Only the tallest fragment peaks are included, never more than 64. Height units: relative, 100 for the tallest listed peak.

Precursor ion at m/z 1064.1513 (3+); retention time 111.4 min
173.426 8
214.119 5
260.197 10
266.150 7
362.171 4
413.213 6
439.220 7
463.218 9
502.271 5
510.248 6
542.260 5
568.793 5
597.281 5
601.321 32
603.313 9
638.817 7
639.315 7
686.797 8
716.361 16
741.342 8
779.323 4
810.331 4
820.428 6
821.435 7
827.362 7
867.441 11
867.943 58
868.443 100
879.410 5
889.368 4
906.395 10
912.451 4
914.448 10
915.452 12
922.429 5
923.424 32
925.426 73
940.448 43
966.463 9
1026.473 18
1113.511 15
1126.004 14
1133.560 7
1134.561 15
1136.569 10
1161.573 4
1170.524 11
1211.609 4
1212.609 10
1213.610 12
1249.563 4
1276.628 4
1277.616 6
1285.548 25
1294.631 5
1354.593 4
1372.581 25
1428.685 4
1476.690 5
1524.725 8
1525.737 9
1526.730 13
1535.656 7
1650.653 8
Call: VNAQEGNNLPVSAFVDYSDGSTPSGSSAYEK, firm, 99%
Elemental formula: C136H204N36O53
Share of listed intensity explained: 47%
Backbone bonds with an ion: 19 of 30
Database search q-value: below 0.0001
Protein match: Pyruvate:ferredoxin oxidoreductase (nifJ, A0A3E2VL12)
Residues: 649-679
Species: Enterocloster citroniae
Order taken from the database: V1-N2, A3-Q4, G6-N8, P10-V11, S12-A13, F14-V15, P23-S24, G25-S26, Y29-K31
Fragment ions:
mz,ion
439.220,y3
510.248,y4
597.281,y5
741.342,y7
925.426,y9
463.218,y9^2
1026.473,y10
1113.511,y11
1170.524,y12
1285.548,y13
1372.581,y14
686.797,y14^2
1535.656,y15
1650.653,y16
1126.004,y22^2
214.119,b2
413.213,b4
542.260,b5
827.362,b8
940.448,b9
1136.569,b11
1294.631,b13
362.171,y7-H2O^2
1354.593,y14-H2O
810.331,b8-NH3
922.429,b9-H2O
923.424,b9-NH3
1276.628,b13-H2O
1277.616,b13-NH3
912.451,a9

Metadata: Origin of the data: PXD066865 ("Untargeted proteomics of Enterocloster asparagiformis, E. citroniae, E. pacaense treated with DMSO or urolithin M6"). Experimental condition: material: cell lysate; treatment: vehicle (DMSO); time: 4 h. Digestion protease: trypsin. MS used: Orbitrap Fusion.